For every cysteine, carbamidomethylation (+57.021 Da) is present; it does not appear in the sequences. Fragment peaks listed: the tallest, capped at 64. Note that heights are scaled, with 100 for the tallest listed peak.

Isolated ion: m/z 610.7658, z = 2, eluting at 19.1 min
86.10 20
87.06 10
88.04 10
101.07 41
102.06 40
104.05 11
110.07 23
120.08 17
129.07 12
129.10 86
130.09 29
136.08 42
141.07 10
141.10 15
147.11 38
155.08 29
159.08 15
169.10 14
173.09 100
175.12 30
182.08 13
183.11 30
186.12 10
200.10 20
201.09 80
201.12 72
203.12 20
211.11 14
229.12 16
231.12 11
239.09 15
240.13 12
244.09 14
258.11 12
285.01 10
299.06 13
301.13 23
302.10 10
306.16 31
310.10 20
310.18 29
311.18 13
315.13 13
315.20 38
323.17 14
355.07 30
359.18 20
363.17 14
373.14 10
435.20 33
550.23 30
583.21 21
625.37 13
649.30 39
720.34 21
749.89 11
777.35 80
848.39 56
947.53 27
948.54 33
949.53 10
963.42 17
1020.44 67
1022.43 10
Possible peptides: {"AEGDAGAVDEMR": "confident, 99%"}
PTMs: none; Calculated mass: 1219.5139 Da; Precursor error: +2.6 ppm; Share of listed intensity explained: 43%; Bond coverage: 10 of 11; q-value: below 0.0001; Observed mass: 1219.517 Da
Interpreted peaks: immonium D = 88.04, immonium E = 102.06, immonium M = 104.05, a2 = 173.09, y1 = 175.12, AGA internal = 200.10, b2 = 201.09, GDA internal = 244.09, b3 = 258.11, EGD internal = 302.10, y2 = 306.16, DAGA internal = 315.13, b4 = 373.14, y3 = 435.20, y4 = 550.23, y5 = 649.30, y6 = 720.34, y7 = 777.35, y8 = 848.39, y9 = 963.42, y10 = 1020.44

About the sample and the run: Digest: trypsin. Fragmentation was carried out by HCD.